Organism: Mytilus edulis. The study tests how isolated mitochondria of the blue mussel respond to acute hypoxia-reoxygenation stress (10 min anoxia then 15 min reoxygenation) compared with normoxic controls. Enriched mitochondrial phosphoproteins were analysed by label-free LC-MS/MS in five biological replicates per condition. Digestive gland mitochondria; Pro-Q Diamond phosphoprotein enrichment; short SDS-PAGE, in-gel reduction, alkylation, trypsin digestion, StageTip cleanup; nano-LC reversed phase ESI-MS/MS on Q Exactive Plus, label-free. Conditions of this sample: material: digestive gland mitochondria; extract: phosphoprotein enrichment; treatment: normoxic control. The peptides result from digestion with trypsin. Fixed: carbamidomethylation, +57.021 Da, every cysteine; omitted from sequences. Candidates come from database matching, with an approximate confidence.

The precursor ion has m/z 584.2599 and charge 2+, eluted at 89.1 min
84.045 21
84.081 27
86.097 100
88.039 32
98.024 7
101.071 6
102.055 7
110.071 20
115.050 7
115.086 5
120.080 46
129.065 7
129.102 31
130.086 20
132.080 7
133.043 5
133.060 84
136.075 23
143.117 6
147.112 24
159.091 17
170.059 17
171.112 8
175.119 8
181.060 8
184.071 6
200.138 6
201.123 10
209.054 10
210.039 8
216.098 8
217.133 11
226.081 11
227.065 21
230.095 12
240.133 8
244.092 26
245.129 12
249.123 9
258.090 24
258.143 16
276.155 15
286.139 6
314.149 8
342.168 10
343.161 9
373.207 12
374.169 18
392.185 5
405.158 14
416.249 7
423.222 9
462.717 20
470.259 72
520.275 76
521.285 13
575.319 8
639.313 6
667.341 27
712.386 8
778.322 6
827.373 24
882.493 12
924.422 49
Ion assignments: 147.112 y1 +K, 276.155 y2 +E, 423.222 y3 +F, 520.275 y4 +P, 667.341 y5 +F, 827.373 y6 +C, 924.422 y7 +P, 462.717 y7++, 244.092 b2 +DQ, 129.102 y1-H2O, 130.086 y1-NH3, 258.143 y2-H2O, 226.081 b2-H2O, 227.065 b2-NH3, 88.039 a1, 216.098 a2, 374.169 int PFE, 405.158 int PCF, 778.322 int PCFPFE, 84.045 imm E-H2O, 84.081 imm K-NH3, 101.071 imm Q, 102.055 imm E, 120.080 imm F, 133.043 imm C(cam)
Match: DQPCFPFEK
Posterior probability: 99%
Other contenders: none in contention
Elemental formula: C53H74N12O16S; Monoisotopic mass: 1166.5066 Da; Bonds covered: 7 of 8; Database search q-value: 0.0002; Precursor neutral mass: 1166.505 Da; Residues whose order the peaks leave open: D1-Q2